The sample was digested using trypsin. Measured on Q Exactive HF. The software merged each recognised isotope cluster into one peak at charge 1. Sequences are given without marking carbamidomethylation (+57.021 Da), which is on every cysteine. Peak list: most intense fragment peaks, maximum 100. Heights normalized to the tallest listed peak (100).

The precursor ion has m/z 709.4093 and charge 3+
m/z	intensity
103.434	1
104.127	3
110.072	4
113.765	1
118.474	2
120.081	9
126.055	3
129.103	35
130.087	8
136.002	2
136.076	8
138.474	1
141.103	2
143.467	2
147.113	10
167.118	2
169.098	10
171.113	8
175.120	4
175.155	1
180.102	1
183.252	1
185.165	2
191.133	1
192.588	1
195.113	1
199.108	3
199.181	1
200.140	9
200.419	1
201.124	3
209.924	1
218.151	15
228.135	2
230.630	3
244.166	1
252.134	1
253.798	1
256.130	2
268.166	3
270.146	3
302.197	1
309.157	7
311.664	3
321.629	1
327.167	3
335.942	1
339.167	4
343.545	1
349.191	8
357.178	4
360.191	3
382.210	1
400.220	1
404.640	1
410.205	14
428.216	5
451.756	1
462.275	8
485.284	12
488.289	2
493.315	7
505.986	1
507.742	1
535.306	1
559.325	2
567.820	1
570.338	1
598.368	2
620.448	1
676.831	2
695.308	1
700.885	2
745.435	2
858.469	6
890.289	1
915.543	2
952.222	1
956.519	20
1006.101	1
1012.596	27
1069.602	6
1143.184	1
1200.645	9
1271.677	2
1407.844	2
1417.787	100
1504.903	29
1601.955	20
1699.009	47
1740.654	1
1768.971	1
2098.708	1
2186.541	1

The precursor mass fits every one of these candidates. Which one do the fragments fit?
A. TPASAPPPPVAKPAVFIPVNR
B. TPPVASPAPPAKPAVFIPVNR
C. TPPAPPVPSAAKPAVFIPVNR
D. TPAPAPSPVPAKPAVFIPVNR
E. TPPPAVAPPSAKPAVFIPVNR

Option A. Matched b and y ions per candidate: 14 for A, 7 for B, 7 for C, 10 for D and 7 for E.

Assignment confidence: very high, 99%
Peak identities: 120.081 (imm(F)); 171.113 (a2); 175.120 (y1); 199.108 (b2); 252.134 (b3-H2O); 256.130 (internal PAS); 268.166 (internal PVA); 270.146 (b3); 327.167 (internal PASA); 339.167 (b4-H2O); 357.178 (b4); 400.220 (a5); 410.205 (b5-H2O); 428.216 (b5); 462.275 (internal PPPVA); 485.284 (y4); 488.289 (internal PPPPV); 493.315 (internal PPVAK); 559.325 (internal PPPPVA); 598.368 (y5); 745.435 (y6); 915.543 (y8); 1012.596 (y9); 1407.844 (y13); 1504.903 (y14); 1601.955 (y15); 1699.009 (y16)